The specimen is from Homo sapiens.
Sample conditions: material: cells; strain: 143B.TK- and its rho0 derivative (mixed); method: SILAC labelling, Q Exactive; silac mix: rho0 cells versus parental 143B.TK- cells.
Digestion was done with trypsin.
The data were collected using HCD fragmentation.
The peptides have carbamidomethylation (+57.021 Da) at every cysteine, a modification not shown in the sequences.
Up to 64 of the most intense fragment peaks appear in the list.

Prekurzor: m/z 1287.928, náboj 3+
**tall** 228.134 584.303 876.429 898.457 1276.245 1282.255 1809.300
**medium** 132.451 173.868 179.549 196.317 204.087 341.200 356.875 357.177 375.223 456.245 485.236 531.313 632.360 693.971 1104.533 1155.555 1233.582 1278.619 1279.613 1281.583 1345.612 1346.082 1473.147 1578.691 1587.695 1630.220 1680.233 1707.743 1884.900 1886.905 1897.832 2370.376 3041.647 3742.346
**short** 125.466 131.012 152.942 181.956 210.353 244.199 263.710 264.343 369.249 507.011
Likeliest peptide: VQGEAVSNIQENTQTPTVQEESEEEEVDETGVEVK isolated at M+1
Conf.: 80%
Precursor neutral mass: 3860.762 Da (M+1 peak)
Assigned peaks: 228.134 (b_2); 357.177 (internal VQE); 375.223 (y_3); 485.236 (b_5); 531.313 (y_5); 584.303 (b_6); 632.360 (y_6); 876.429 (y_8); 898.457 (b_9); 1104.533 (y_10); 1155.555 (b_11); 1233.582 (y_11); 1281.583 (p-H2O³⁺); 1473.147 (y_26-H2O²⁺); 1578.691 (y_14); 1630.220 (y_29-H2O²⁺); 1707.743 (y_15)